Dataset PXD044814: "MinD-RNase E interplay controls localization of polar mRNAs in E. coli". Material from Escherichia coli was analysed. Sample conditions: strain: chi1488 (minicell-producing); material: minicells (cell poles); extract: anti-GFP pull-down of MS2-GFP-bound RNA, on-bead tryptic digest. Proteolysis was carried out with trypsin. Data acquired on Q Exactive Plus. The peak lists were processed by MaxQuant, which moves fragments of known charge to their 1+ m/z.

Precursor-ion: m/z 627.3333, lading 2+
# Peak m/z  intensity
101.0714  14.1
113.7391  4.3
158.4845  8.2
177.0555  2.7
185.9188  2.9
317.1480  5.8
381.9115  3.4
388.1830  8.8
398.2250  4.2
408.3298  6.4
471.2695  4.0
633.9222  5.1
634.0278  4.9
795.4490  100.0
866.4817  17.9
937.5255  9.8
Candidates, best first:
1. TSQAAPVQAQPR	90%
Calculated mass: 1252.6524 Da | Matched intensity: 81% | Bonds covered: 4 of 11 | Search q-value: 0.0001 | Protein: Cell division protein FtsN (ftsN, P29131) | Position in protein: 185-196 | Observed mass: 1252.652 Da | Order taken from the database: T1-Q3, P6-Q8, A9-R12
What each peak is: y4 (471.2695) | y7 (795.4490) | y7++ (398.2250) | y8 (866.4817) | y9 (937.5255) | b3 (317.1480) | b4 (388.1830) | immonium Q (101.0714)